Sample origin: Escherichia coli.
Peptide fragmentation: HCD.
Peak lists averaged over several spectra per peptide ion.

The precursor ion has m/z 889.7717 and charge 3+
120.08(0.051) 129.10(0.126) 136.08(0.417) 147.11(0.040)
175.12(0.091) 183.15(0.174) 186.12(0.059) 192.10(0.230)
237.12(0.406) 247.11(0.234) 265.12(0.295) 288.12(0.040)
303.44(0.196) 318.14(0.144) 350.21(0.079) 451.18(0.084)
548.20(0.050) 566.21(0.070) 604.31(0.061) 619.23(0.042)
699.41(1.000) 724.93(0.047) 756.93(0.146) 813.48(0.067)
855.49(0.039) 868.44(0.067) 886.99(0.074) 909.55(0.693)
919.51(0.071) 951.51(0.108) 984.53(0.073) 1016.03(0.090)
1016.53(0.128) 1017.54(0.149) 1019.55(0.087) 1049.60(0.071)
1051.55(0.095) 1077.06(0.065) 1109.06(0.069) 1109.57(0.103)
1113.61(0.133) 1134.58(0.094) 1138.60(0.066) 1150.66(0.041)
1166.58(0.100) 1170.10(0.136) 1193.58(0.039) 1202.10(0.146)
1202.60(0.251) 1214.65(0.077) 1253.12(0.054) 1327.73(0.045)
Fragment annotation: y6 at 699.41, y8 at 909.55, imm(Y) at 136.08, a2 at 237.12, b2 at 265.12, y22(2+) M+1 at 1202.60, b2-18 at 247.11, y22(2+) at 1202.10, y14(2+) at 756.93, b3-18 at 318.14, y22-64(2+) at 1170.10, y10 at 1113.61, y18(2+) M+1 at 1016.53, y17(2+) at 951.51, y20(2+) M+1 at 1109.57, y21(2+) at 1166.58, y19(2+) at 1051.55, y21-64(2+) at 1134.58, y1 at 175.12, y18(2+) at 1016.03, y19-64(2+) at 1019.55, b4 at 451.18, y6(2+) at 350.21, y11 at 1214.65, y16(2+) at 886.99, y10-64 at 1049.60, y17-64(2+) at 919.51, b5 at 566.21, y20(2+) at 1109.06, y15(2+) at 813.48, precursor-64(3+) at 868.44, y20-64(2+) at 1077.06, internal GK at 186.12, b5-18 at 548.20, y14-64(2+) at 724.93, y12 at 1327.73, b6-18 at 619.23, y11-64 at 1150.66, internal TAD at 288.12, y22-17(2+) at 1193.58
Leading candidate: YTADDAEEM[+15.9949]IGKLTGM[+15.9949]PIPLNSLR, 99%
Mods: oxidation on M9 and oxidation on M16; Calculated mass: 2666.2932 Da; Explained intensity: 83%; Backbone bonds with an ion: 15 of 23; Protein match: Outer-membrane lipoprotein LolB (lolB, P61320); Organism: Escherichia coli